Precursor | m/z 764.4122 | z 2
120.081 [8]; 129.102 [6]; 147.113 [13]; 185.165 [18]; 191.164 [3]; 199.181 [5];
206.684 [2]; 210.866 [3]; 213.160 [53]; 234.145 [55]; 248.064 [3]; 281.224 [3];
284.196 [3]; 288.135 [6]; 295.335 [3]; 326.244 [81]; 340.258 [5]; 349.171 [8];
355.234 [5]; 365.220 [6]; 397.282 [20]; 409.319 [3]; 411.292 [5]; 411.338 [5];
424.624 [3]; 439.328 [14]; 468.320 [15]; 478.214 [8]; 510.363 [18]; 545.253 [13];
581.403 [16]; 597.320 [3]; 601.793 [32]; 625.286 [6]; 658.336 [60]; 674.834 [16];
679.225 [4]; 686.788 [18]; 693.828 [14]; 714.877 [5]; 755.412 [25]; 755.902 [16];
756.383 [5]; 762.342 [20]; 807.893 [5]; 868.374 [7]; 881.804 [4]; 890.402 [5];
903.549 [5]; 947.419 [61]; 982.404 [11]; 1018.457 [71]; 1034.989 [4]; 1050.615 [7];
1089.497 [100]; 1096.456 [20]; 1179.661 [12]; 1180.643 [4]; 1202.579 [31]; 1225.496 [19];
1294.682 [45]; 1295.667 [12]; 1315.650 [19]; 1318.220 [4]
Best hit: VLLIAAGQHFEDSK [firm]
Molecular formula: C69H110N18O21
Explained intensity: 75%
Bond coverage: 13 of 13
Protein: Mitogen-activated protein kinase kinase kinase 6 (MAP3K6, O95382)
Protein positions: 400-413
Protein's organism: Homo sapiens
Neutral mass: 1526.810 Da
Order not shown by the fragments: none
Marked peaks: 147.113 y1, 234.145 y2, 349.171 y3, 478.214 y4, 625.286 y5, 762.342 y6, 890.402 y7, 947.419 y8, 1018.457 y9, 1089.497 y10, 545.253 y10^2+, 1202.579 y11, 601.793 y11^2+, 658.336 y12^2+, 714.877 y13^2+, 213.160 b2, 326.244 b3, 439.328 b4, 510.363 b5, 581.403 b6, 903.549 b9, 1050.615 b10, 1179.661 b11, 1294.682 b12, 129.102 y1-H2O, 185.165 a2, 755.412 precursor-H2O^2+, 755.902 precursor-NH3^2+, 340.258 int LLI, 120.081 F immonium

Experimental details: The sample derives from Homo sapiens. These are HCD spectra.